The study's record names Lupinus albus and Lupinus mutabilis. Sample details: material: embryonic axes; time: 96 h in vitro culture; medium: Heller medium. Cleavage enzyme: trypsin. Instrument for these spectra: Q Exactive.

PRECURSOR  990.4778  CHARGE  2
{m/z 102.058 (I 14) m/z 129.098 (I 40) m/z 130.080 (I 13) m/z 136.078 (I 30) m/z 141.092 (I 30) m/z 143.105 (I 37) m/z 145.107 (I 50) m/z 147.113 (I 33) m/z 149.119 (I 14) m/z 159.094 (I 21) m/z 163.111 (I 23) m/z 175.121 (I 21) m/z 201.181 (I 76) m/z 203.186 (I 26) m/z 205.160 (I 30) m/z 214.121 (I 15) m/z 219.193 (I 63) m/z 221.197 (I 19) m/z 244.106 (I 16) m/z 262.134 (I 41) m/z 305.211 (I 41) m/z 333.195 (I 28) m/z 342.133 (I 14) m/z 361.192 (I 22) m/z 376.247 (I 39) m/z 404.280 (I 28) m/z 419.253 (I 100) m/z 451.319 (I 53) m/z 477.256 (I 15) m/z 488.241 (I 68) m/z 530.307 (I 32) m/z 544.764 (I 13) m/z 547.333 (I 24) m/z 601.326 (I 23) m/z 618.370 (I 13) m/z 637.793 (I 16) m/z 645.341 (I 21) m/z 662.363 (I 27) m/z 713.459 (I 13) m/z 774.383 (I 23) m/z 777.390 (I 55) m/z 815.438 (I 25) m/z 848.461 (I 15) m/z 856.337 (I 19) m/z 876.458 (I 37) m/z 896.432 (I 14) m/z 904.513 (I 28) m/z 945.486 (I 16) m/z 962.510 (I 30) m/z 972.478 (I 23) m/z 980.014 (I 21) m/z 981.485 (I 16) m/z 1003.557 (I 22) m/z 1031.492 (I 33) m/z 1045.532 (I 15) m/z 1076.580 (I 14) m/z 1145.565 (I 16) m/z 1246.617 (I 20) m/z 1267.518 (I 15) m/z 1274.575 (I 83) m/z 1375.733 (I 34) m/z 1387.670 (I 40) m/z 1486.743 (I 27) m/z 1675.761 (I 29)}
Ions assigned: b1+ (419.253); b3+ (645.341); b4+ (774.383); b6+ (1031.492); b9+ (1274.575); b10+ (1387.670); b11+ (1486.743); precursor-H2O++ (981.485); whole tag (305.211)
Possible sequences:
* [iTRAQ8plex]-NPEEEQGGEIVFGGVD	more likely than not, 80%
Observed mass: 1978.941 Da